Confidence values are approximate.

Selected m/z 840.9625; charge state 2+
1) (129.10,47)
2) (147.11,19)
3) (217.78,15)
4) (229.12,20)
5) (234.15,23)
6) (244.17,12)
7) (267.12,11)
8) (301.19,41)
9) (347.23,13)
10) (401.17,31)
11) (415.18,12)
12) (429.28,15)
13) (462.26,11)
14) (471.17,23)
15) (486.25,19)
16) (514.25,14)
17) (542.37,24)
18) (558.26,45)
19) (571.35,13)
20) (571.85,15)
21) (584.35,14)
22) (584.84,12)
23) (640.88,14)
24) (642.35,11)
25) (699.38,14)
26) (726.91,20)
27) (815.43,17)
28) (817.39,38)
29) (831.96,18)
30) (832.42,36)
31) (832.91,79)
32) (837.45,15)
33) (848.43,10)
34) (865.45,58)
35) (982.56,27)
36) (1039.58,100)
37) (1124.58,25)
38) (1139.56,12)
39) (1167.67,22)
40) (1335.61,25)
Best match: VEGDIKGPEVDIKGPK (doubtful, 35%); alternatively VEGDLKGPEVDIKGPK (doubtful, 35%); alternatively VEGDLKGPDIDIKGPK (doubtful, 25%)
Measured neutral mass: 1679.910 Da
Assignments, assuming the first: y1 at 147.11 | y2 at 244.17 | y3 at 301.19 | y4 at 429.28 | y5 at 542.37 | y9 at 982.56 | y10 at 1039.58 | y11 at 1167.67 | y11++ at 584.35 | y12++ at 640.88 | y14++ at 726.91 | b2 at 229.12 | b4 at 401.17 | b5 at 514.25 | b6 at 642.35 | b7 at 699.38 | b11 at 1139.56 | y1-H2O at 129.10 | a5 at 486.25 | prec-H2O++ at 831.96 | internal-EGDI at 415.18

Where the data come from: Source organism: Mus musculus. Sample details: strain: NRAS-mutated mouse melanoma cells; material: cultured melanoma cells; medium: HAM F-12 with 10% fetal bovine serum; extract: anti-ARAF immunoprecipitation, on-bead tryptic digest. For digestion, trypsin was used. Mass spectrometer: Q Exactive HF-X. Fragmentation method: HCD.